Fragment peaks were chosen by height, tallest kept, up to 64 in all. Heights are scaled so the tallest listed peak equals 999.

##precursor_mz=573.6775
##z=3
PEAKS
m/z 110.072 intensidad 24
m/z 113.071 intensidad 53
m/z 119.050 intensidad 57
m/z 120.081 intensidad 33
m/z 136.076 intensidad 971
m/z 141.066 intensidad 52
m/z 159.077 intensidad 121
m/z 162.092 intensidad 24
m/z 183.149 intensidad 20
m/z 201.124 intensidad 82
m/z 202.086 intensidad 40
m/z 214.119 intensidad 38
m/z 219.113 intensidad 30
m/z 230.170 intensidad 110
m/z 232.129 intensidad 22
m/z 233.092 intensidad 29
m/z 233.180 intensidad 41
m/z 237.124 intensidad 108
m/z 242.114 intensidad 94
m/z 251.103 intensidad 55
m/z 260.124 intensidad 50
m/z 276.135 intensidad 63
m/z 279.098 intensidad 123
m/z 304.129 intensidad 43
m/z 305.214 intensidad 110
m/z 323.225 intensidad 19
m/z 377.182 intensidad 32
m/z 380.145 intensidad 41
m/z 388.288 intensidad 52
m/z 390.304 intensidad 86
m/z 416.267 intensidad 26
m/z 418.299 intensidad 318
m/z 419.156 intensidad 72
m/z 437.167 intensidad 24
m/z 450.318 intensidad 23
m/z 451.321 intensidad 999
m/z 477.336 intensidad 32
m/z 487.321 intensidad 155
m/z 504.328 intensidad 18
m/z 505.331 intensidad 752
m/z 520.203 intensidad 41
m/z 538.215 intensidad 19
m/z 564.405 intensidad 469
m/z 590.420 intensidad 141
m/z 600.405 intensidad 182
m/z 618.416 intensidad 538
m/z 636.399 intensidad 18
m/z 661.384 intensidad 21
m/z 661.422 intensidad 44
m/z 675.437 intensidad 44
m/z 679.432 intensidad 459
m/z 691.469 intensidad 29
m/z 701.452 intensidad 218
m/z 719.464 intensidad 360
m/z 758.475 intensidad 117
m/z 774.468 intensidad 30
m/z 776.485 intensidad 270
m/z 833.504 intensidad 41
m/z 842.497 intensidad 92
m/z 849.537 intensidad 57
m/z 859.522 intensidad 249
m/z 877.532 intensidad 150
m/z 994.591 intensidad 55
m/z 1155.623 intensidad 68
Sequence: (+304.21)-LSITGTYDLK(+304.21) (very high)
PTMs: a TMTpro tag on the N-terminus and a TMTpro tag on K10
Formula: C66[13C]14H133N13[15N]4O23
Mass error: -0.3 ppm
Bond coverage: 9 of 9
Protein match: Alpha-1-antitrypsin (SERPINA1, P01009)
Location: 315-324
Measured neutral mass: 1718.011 Da
Fragment matches: 136.076 is imm. Y | 141.066 is internal-TG-H2O | 159.077 is internal-TG | 201.124 is internal-SI | 242.114 is internal-TGT-H2O | 251.103 is internal-YD-CO | 260.124 is internal-TGT | 279.098 is internal-YD | 305.214 is whole tag | 380.145 is internal-TYD | 390.304 is a1+ | 418.299 is b1+ | 437.167 is internal-GTYD | 451.321 is y1+ | 477.336 is a2+ | 487.321 is b2-H2O+ | 505.331 is b2+ | 564.405 is y2+ | 590.420 is a3+ | 600.405 is b3-H2O+ | 618.416 is b3+ | 661.422 is y3-H2O+ | 679.432 is y3+ | 691.469 is a4+ | 701.452 is b4-H2O+ | 719.464 is b4+ | 758.475 is b5-H2O+ | 776.485 is b5+ | 842.497 is y4+ | 849.537 is a6+ | 859.522 is b6-H2O+ | 877.532 is b6+ | 1155.623 is b8+

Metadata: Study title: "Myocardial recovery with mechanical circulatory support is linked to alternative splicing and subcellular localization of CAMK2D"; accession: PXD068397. This sample is of Homo sapiens origin. Digestion of the proteins employed trypsin. Acquisition was done on Q Exactive HF-X. Fragment m/z values are singly charged equivalents where a charge could be assigned, and as recorded otherwise.